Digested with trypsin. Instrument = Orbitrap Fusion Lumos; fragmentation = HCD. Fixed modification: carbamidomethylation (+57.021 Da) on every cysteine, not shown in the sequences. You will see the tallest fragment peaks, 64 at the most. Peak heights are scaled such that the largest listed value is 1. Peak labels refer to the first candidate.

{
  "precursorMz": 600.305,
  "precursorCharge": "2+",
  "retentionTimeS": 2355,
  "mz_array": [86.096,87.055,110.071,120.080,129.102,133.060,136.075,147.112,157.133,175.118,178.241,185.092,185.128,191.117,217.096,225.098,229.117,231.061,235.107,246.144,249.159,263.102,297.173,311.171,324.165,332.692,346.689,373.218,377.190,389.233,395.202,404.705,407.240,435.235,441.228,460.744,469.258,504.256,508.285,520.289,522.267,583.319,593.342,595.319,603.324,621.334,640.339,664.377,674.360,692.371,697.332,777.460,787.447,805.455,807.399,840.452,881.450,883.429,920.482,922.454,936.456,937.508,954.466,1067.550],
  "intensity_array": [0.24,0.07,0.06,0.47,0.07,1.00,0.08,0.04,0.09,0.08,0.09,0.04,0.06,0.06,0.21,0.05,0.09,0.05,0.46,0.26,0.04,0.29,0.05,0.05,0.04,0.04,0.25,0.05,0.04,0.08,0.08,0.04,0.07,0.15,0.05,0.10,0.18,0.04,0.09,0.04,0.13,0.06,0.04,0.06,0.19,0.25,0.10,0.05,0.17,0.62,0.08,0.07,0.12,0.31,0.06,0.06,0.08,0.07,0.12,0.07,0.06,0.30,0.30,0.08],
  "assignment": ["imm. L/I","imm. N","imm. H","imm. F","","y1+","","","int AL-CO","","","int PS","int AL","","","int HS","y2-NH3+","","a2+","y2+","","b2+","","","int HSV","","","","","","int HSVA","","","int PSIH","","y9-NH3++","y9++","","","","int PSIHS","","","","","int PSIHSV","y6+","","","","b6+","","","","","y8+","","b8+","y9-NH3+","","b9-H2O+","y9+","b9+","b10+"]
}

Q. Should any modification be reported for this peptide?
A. No modification to report.

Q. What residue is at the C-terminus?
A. Asparagine [N].

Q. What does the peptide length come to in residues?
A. The peptide is 11 residues long.

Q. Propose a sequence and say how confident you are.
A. {"FDPSIHSVALN": 0.99}

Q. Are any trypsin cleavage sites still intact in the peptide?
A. No.